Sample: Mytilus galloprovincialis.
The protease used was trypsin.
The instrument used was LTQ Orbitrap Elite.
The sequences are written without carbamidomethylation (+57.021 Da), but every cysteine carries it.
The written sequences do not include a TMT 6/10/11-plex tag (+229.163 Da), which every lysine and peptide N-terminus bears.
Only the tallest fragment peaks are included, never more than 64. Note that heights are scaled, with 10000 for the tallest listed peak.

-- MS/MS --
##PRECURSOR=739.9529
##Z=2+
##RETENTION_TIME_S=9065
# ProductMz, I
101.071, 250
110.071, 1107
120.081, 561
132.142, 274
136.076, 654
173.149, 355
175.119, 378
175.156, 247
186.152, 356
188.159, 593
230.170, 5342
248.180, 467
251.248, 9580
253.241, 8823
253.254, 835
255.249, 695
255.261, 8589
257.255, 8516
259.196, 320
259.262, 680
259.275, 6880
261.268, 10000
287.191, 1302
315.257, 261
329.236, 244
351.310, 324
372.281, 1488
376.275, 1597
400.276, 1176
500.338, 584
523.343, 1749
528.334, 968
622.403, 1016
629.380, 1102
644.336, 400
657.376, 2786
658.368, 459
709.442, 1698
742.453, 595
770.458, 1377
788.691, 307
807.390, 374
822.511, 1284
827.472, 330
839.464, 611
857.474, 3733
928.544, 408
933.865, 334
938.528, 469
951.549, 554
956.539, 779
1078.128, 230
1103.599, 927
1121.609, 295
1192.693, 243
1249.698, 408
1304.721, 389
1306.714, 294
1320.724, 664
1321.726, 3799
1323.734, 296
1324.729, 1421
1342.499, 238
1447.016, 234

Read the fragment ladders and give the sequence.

Precursor (2+) at m/z 739.9529: neutral mass 1477.891 Da.

We read the y series from the C-terminus, starting from water plus a proton (19.018):
y1 376.275: +357.257 = K(+229.16)
y2 523.343: +147.068 = F
y? 709.442: +186.099 = tentatively W, or S + V, order unknown
Remainder from the last y ion to MH+: 769.46 = a gap, left open

Starting from a proton (1.007), the b series reads from the N-terminus:
b1 287.191: +286.184 = G with the terminal +229.16
b2 400.276: +113.085 = L/I
b3 528.334: +128.058 = Q
b4 657.376: +129.042 = E
b5 770.458: +113.082 = L/I

These steps get as far as GLQEL<186.099>FK, leaving the gaps open. L stands for leucine or isoleucine, which have the same mass.

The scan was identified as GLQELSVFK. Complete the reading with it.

SV weighs 186.100, for the gap of 186.099.
Whole peptide: calculated 1477.891 Da, measured 1477.891.

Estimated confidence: 99%
Assigned peaks: 101.07 -> imm(Q), 120.08 -> imm(F), 230.17 -> whole tag, 259.20 -> a1, 287.19 -> b1, 372.28 -> a2, 376.28 -> y1, 400.28 -> b2, 500.34 -> a3, 523.34 -> y2, 528.33 -> b3, 629.38 -> a4, 657.38 -> b4, 709.44 -> y4, 770.46 -> b5